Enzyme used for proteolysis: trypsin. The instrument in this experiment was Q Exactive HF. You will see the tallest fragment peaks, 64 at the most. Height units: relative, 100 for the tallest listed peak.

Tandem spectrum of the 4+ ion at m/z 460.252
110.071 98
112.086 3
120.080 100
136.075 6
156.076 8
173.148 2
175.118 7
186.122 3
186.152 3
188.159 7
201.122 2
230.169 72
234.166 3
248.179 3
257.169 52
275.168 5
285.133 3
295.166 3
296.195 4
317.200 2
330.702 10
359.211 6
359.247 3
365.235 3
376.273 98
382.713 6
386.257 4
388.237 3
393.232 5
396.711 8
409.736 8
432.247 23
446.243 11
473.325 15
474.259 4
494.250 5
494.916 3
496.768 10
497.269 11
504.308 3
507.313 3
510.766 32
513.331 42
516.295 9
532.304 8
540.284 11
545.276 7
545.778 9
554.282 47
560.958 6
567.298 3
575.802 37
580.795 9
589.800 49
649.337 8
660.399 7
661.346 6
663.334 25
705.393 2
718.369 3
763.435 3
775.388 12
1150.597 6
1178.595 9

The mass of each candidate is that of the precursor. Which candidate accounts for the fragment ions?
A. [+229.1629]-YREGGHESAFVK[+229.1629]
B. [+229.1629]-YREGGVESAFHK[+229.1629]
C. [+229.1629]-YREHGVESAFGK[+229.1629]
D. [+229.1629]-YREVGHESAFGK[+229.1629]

Chosen: B ([+229.1629]-YREGGVESAFHK[+229.1629]).

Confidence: 0.99
Interpreted peaks:
ion	m/z
immonium H	110.071
immonium R-17	112.086
immonium F	120.080
immonium Y	136.075
intact tag	230.169
y2^2	257.169
b2^2	275.168
internal-FH	285.133
y3^2	330.702
y1-17	359.247
a1	365.235
y1	376.273
b1	393.232
b5^2	396.711
y5^2	409.736
b6^2	446.243
y6^2	474.259
b7^2	510.766
y2	513.331
b2-17	532.304
b8-18^2	545.276
b8-18^2+i	545.778
b8^2	554.282
b9-18^2	580.795
b9^2	589.800
y3	660.399
b3-17	661.346
b10^2	663.334
b4-17	718.369
b5-17	775.388
a9	1150.597
b9	1178.595